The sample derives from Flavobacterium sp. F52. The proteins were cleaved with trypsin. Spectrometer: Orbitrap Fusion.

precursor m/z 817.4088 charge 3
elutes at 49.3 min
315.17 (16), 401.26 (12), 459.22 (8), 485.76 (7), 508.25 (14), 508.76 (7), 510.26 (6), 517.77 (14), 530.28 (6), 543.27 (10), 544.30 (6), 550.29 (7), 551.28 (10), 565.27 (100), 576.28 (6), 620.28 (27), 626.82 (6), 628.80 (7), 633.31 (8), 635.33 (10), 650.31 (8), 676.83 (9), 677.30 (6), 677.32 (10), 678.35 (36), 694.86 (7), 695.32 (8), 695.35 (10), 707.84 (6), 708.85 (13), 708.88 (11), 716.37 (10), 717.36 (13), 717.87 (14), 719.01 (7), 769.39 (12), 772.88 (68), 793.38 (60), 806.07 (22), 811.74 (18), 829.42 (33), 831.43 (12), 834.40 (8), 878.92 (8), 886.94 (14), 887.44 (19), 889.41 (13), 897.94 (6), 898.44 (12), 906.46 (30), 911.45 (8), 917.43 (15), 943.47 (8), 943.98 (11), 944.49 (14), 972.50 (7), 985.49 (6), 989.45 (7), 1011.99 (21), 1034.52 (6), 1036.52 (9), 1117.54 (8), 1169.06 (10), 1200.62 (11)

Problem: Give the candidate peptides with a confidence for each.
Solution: LSNLDLKWETSEQIDLGFDAR - 99%

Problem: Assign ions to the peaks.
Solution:
| m/z | ion |
|---|---|
| 315.17 | b3 |
| 485.76 | b8^2 |
| 508.25 | y4 |
| 508.76 | y9-18^2 |
| 517.77 | y9^2 |
| 543.27 | b5 |
| 550.29 | b9^2 |
| 565.27 | y5 |
| 635.33 | b11-18^2 |
| 678.35 | y6 |
| 708.85 | b12^2 |
| 772.88 | b13^2 |
| 793.38 | y7 |
| 811.74 | precursor-17^3 |
| 829.42 | b14^2 |
| 886.94 | b15^2 |
| 887.44 | b15^2 13C |
| 889.41 | y15-17^2 |
| 897.94 | y15^2 |
| 898.44 | y15^2 13C |
| 906.46 | y8 |
| 943.47 | b16^2 |
| 943.98 | b16^2 13C |
| 944.49 | b16^2 13C2 |
| 1011.99 | y17^2 |
| 1034.52 | y9 |
| 1036.52 | b18-18^2 |
| 1169.06 | y20^2 |
| 1200.62 | b10 |

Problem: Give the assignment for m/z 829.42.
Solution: Assignment for m/z 829.42: b14^2, i.e. the first 14 residues (LSNLDLKWETSEQI), charge 2+.

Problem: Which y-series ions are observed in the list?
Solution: y4, y5, y6, y7, y8, y9, y15, y17 and y20.